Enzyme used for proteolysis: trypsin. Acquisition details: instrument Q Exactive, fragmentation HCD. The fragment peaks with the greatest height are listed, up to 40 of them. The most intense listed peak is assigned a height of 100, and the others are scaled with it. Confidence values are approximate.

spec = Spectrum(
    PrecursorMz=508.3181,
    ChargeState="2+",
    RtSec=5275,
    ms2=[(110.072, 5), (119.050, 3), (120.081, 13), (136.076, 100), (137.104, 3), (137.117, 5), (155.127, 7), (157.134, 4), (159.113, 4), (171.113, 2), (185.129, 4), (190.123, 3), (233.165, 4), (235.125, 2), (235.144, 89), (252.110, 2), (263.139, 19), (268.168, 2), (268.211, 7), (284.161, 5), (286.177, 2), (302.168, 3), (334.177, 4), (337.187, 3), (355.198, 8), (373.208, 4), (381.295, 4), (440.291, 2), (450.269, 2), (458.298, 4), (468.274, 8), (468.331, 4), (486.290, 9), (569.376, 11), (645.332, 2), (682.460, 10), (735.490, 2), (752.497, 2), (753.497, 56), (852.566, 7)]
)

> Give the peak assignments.
136.076 (immonium Y); 235.144 (a2); 753.497 (y7); 263.139 (b2); 569.376 (y5); 682.460 (y6); 268.211 (y2); 852.566 (y8); 155.127 (y1); 137.117 (y1-18); 334.177 (b3); 468.331 (y4); 381.295 (y3); 185.129 (AL internal); 157.134 (AL-28 internal); 373.208 (ALTS internal); 286.177 (ALT internal); 735.490 (y7-18); 171.113 (VA internal); 268.168 (ALT-18 internal)

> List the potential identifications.
YVALTSLLK[Label:13C(6)15N(2)]
Estimated confidence: 99%

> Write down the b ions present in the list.
b2 and b3.

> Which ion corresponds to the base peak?
That's immonium Y at m/z 136.076, in other words the immonium ion of tyrosine.

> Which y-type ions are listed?
y1, y2, y3, y4, y5, y6, y7 and y8.